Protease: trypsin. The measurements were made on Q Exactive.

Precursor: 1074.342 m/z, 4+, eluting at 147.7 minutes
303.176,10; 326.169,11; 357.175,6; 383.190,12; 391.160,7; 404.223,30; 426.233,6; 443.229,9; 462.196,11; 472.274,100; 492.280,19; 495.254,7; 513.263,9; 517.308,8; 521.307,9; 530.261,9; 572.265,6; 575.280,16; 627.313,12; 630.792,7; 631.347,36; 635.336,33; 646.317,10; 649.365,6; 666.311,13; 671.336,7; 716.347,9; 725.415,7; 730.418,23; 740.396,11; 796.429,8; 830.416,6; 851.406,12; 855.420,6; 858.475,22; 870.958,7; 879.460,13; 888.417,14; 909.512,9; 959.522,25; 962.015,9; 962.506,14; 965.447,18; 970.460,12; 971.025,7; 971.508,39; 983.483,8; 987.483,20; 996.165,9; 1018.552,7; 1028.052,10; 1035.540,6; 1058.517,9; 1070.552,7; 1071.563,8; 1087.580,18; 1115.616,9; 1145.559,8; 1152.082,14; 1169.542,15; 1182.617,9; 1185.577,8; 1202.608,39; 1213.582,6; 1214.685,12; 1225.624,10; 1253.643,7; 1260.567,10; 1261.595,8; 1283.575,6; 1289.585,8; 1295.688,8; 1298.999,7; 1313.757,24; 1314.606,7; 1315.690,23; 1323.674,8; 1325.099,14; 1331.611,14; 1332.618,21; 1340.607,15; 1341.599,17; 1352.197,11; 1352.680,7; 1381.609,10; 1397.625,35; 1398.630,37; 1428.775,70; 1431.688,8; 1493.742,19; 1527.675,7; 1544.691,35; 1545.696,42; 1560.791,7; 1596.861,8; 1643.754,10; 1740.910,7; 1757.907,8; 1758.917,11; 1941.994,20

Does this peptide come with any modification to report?
No, there is none to report.

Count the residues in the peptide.
It has 40 residues.

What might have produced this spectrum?
LVYRPNLTGTVVDPASGLSLVSLPSPTMLLDQTQVNLTQR (90%)

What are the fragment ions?
b13 (1428.775), y17++ (971.508), y10 (1202.608), y5 (631.347), y3 (404.223), y8 (959.522), b12 (1313.757), y11 (1315.690), y6 (730.418), y7 (858.475), y17 (1941.994), y9 (1087.580), b19-NH3++ (962.506), y15++ (879.460), b11 (1214.685), internal-VDPA (383.190), internal-PSPTML (627.313), y15 iso1 (1758.917), y2 (303.176), y18++ (1028.052), internal-PASGLS (513.263), internal-PTML (443.229), b10 (1115.616), b19-H2O++ (962.015), b15 (1596.861), y15 (1757.907), y10-NH3 (1185.577), y4 (517.308), y19++ (1071.563), b20-H2O++ (1018.552), b17++ (870.958), y9-NH3 (1070.552), b19++ (971.025), internal-PTMLLD (671.336), b17 (1740.910), internal-LDQ (357.175), internal-PNLT (426.233)

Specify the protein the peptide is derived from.
Interferon regulatory factor 3 (irf3, A0A671YGR0), residues 291 to 330.